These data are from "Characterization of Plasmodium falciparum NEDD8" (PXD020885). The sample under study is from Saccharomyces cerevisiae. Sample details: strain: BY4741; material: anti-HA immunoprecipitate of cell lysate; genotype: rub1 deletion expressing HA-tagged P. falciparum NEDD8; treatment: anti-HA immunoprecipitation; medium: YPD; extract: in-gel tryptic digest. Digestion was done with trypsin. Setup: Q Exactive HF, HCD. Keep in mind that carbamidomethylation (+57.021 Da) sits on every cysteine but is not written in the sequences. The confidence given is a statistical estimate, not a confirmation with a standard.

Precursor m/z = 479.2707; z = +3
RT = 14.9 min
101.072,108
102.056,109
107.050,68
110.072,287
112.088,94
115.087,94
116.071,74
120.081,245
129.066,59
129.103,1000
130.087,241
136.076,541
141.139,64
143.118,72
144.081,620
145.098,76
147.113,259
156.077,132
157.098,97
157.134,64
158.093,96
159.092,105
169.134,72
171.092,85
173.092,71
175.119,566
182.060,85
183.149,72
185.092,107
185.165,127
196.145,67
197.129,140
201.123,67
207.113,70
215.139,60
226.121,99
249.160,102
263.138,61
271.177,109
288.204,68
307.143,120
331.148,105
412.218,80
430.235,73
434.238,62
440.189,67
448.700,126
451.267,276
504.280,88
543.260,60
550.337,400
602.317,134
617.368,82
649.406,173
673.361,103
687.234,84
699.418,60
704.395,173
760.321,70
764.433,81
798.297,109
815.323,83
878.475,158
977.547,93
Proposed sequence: KSDKVNDVVYIR
Confidence: 99%
Precursor mass error: +5.0 ppm
Bonds covered: 8 of 11
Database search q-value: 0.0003
Ion assignments: 112.088 immonium R-NH3, 136.076 immonium Y, 158.093 y1-NH3, 175.119 y1, 271.177 y2-NH3, 288.204 y2, 434.238 y3-NH3, 451.267 y3, 550.337 y4, 649.406 y5, 764.433 y6, 878.475 y7, 977.547 y8